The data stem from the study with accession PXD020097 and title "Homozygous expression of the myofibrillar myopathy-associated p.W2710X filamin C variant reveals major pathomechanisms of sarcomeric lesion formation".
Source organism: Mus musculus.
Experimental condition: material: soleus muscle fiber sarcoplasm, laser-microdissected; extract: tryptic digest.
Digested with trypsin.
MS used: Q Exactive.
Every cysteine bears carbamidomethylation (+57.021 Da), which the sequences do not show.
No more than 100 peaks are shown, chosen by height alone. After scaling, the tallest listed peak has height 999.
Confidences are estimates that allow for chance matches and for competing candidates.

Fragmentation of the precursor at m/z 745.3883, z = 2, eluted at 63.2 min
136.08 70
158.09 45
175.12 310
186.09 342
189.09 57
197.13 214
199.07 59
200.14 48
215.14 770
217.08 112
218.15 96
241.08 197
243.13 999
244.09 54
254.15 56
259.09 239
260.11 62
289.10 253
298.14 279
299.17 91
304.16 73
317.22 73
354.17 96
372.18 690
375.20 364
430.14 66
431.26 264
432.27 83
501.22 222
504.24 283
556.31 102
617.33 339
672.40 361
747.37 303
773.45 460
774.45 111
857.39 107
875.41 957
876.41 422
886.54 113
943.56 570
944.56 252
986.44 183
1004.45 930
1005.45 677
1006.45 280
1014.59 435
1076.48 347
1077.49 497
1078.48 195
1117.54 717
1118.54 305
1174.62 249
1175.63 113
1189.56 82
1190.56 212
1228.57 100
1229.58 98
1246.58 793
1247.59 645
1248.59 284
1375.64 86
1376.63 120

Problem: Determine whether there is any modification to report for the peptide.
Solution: No, nothing to report.

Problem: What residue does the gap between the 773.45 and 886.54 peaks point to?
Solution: Peak-to-peak difference 113.09; matches leucine or isoleucine (L/I), residue mass 113.08.

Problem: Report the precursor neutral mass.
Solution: Evaluating 2 × (m/z − 1.00728) gives 1488.762 Da.

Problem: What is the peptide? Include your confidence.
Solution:
1. DTVCAGLTGAINVAK: 0.99

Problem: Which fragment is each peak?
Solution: 943.56 (y10+) | 773.45 (y8+) | 1014.59 (y11+) | 672.40 (y7+) | 298.14 (b3-H2O+) | 431.26 (y4+) | 289.10 (int CAG) | 944.56 (y10+ 13C) | 1174.62 (y12+) | 1175.63 (y12+ 13C) | 886.54 (y9+) | 217.08 (b2+) | 774.45 (y8+ 13C) | 218.15 (y2+) | 299.17 (int AIN) | 432.27 (y4+ 13C) | 317.22 (y3+) | 199.07 (b2-H2O+) | 189.09 (a2+) | 200.14 (y2-H2O+)
Likely interfering peptide: IEELEEEIEAER, 2+, precursor 744.86. Ions: 175.12 (y1+) | 243.13 (b2+) | 304.16 (y2+) | 372.18 (b3+) | 375.20 (y3+) | 504.24 (y4+) | 617.33 (y5+) | 875.41 (y7+) | 1004.45 (y8+) | 1117.54 (y9+) | 1246.58 (y10+)